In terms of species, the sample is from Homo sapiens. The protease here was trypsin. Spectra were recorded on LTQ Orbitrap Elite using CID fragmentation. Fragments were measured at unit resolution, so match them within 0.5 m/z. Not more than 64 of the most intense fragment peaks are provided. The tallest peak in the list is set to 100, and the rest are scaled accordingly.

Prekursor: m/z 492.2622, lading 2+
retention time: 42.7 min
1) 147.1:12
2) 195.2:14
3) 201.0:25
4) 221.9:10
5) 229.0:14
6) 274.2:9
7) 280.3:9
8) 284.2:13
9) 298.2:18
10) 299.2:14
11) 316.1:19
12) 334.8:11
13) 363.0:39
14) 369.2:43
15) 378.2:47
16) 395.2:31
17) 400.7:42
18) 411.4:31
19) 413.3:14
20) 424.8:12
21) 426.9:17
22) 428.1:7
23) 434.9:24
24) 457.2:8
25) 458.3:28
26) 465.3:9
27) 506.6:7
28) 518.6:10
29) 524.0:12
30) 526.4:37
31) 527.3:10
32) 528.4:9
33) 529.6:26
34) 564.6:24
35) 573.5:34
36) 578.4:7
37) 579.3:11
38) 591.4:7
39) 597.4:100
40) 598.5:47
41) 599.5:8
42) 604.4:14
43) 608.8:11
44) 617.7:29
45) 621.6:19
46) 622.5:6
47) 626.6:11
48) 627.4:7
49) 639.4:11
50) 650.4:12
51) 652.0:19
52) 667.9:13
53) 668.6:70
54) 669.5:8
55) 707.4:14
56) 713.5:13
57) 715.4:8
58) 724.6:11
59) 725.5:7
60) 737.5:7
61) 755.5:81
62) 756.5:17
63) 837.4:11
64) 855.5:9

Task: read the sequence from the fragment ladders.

Precursor m/z 492.2622 at 2+ works out to 982.510 Da neutral mass.

With water plus a proton (19.018) as the starting point, the y ladder from the C-terminus reads:
y1 147.1: +128.1 = K/Q
y2 284.2: +137.1 = H
y3 413.3: +129.1 = E
y4 526.4: +113.1 = L/I
y5 597.4: +71.0 = A
y6 668.6: +71.2 = A
y7 755.5: +86.9 = S
From: last y ion; to: whole peptide (MH+); difference: 228.0 = tentatively D + L/I, or E + V, or M + P, or N + N, order unknown

With a proton (1.007) as the starting point, the b ladder from the N-terminus reads:
b? 316.1: +315.1 = tentatively E + W, order unknown
b? 458.3: +142.2 = tentatively A + A
b? 837.4: +379.1 = an unread stretch
Last b ion to whole peptide (MH+, less water): 128.1 = K/Q

From these steps alone: <gap 228.0>SAALEH(K/Q). L is written for L/I.

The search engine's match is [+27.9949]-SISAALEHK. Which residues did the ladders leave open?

[+27.9949]-SI accounts for the 228.0 gap (calc. 228.111).
Its calculated mass is 982.508 Da, and the precursor gives 982.510.

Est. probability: 85%
Could also be: S[+27.9949]ISAALEHK, probability 5%
What each peak is (best match):
147.1,y1
284.2,y2
413.3,y3
526.4,y4
597.4,y5
668.6,y6
334.8,y6 2+
755.5,y7
378.2,y7 2+
434.9,y8 2+
316.1,b3
458.3,b5
837.4,b8
650.4,y6-H2O
737.5,y7-H2O
298.2,b3-H2O
369.2,b4-H2O
527.3,y4 isotope
598.5,y5 isotope
669.5,y6 isotope
756.5,y7 isotope